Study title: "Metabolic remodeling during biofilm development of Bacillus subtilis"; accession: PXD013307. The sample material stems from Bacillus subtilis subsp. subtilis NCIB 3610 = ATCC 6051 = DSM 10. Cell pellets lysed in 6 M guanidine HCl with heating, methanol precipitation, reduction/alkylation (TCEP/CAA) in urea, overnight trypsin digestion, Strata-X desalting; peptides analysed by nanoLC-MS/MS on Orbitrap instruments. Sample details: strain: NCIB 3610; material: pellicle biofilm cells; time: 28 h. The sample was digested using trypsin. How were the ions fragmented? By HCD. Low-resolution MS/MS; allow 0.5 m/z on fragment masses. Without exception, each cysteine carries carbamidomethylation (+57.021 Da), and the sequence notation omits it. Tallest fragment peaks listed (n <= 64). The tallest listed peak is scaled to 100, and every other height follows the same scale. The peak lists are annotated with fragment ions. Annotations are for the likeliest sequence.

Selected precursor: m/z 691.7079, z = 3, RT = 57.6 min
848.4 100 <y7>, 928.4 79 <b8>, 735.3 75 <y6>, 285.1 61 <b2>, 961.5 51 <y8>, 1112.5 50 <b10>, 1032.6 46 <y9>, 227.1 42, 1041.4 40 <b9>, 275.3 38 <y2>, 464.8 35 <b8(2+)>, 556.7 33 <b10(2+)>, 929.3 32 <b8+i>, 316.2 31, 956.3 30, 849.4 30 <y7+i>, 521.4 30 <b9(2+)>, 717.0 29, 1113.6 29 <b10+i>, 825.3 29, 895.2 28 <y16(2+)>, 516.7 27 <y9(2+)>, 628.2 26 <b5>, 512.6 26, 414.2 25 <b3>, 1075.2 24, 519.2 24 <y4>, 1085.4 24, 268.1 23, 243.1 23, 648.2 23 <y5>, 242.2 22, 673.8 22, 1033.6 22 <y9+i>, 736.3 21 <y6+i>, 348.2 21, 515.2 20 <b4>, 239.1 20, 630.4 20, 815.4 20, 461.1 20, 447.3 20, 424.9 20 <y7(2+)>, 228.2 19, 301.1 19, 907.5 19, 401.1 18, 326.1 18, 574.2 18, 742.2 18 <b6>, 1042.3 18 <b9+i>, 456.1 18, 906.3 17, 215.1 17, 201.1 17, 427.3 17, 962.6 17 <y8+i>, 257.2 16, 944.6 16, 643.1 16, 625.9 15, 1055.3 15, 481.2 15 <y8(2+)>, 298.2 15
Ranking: {"FHETLNEGLAILSEMIKK": "99%"}
PTMs: none
Elemental formula: C93H153N23O28S
Share of listed intensity explained: 58%
Backbone bonds with an ion: 13 of 17
Protein match: Alanine--tRNA ligase (alaS, O34526)
Residues: 361-378
Organism: Bacillus subtilis
Neutral mass: 2072.102 Da
Order not fixed by the main ion series: F1-H2, E7-G8, M15-I16